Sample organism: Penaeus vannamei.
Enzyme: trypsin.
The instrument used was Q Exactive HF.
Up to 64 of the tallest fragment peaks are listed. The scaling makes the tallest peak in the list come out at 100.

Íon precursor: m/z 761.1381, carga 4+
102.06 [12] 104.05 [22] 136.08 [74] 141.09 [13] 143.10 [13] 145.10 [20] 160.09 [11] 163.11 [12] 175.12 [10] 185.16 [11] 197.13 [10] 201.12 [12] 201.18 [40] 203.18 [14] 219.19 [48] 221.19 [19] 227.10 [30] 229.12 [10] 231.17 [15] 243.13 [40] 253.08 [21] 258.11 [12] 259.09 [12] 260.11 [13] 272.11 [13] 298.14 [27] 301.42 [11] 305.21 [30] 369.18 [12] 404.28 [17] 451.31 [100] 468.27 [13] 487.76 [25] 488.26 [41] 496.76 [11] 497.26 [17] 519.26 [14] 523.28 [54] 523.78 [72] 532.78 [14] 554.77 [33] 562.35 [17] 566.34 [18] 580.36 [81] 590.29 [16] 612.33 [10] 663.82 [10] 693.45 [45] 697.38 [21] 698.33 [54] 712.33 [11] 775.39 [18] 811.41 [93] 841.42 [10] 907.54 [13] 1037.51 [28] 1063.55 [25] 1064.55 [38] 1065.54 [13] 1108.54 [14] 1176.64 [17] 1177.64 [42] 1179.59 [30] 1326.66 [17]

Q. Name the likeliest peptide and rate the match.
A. (+304.21)-YDDLPEAAFYMQGSIEDVIEK(+304.21) (confidence 0.99)

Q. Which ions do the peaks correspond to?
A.
ion	m/z
y1 +K(+304.21)	451.31
y2 +E	580.36
y3 +I	693.45
y5 +DV	907.54
b1 +(+304.21)-Y	468.27
b3 +DD	698.33
b4 +L	811.41
b6 +PE	1037.51
b7 +A	1108.54
b8 +A	1179.59
b9 +F	1326.66
y2-H2O	562.35
y7-H2O++	566.34
int. PEA	298.14
int. PEAA	369.18
Imm-E	102.06
Imm-M	104.05
Imm-Y	136.08
cleaved tag	305.21

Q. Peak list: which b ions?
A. b1, b3, b4, b6, b7, b8 and b9.

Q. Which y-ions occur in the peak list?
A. y1, y2, y3 and y5.

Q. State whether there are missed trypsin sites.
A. Zero missed sites.